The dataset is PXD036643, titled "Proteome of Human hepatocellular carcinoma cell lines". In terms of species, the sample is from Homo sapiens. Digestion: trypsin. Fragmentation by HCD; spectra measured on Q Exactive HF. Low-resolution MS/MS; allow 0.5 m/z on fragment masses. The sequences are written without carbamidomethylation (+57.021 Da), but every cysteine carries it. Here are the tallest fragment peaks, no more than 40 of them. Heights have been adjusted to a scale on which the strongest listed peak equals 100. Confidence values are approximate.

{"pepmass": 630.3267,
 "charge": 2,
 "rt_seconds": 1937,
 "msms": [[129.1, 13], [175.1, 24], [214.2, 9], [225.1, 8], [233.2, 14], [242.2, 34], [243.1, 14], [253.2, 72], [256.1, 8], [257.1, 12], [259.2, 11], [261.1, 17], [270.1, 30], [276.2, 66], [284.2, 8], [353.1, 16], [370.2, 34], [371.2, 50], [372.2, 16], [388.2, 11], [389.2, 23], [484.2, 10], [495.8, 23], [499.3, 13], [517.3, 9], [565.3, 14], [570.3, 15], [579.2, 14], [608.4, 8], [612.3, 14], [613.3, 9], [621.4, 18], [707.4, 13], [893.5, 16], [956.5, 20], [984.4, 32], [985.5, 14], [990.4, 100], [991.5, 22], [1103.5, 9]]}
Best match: LRPWQSSETR
Confidence: firm, 99%
Modifications: none | Elemental formula: C54H86N18O17 | Theoretical neutral mass: 1258.6418 Da | Precursor error: -2.4 ppm | Share of listed intensity explained: 60% | Cleavages seen: 6 of 9 | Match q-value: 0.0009 | Source protein: Splicing factor 1 (SF1, Q15637) | Organism: Homo sapiens | Termini: one end was not made by the enzyme | Stretches of unproven order: L1-R2, S6-E8
Explained peaks:
- y1, 175.1
- y2, 276.2
- y5, 579.2
- y6, 707.4
- y7, 893.5
- y8, 990.4
- y8++, 495.8
- b2, 270.1
- b8, 984.4
- y2-NH3, 259.2
- y3-NH3, 388.2
- b2-NH3, 253.2
- a2, 242.2
- a8, 956.5
- precursor-H2O++, 621.4
- b8 13C, 985.5
- y8 13C, 991.5